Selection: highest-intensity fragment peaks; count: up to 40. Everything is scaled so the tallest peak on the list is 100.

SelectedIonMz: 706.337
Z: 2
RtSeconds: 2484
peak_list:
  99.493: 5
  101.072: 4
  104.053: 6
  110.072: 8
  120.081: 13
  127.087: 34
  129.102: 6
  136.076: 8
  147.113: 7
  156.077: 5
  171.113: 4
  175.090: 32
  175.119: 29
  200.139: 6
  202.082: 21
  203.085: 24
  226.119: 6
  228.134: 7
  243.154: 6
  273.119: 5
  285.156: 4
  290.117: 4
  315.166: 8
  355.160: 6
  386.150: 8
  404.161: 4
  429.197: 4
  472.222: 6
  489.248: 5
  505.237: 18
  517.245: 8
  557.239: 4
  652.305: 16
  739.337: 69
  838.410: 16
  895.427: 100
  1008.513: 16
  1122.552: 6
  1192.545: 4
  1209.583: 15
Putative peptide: AMSNLGVSFGSADR
Reliability: 0.99
Modifications: none
Chemical formula: C58H94N18O21S
Theoretical neutral mass: 1410.6562 Da
Explained intensity: 80%
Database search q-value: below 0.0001
Precursor neutral mass: 1410.659 Da
Assignments:
104.053	immonium M
120.081	immonium F
171.113	int LG
175.090	a2
175.119	y1
200.139	int NL-28
202.082	int SN
203.085	b2
228.134	int NL
273.119	y2-17
285.156	int NLG
290.117	b3
315.166	int SNL
386.150	b4-18
404.161	b4
489.248	a5
505.237	y5
517.245	b5
557.239	b6-17
652.305	y6
739.337	y7
838.410	y8
895.427	y9
1008.513	y10
1122.552	y11
1209.583	y12

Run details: Digestion was done with trypsin. MS/MS fragmentation: HCD.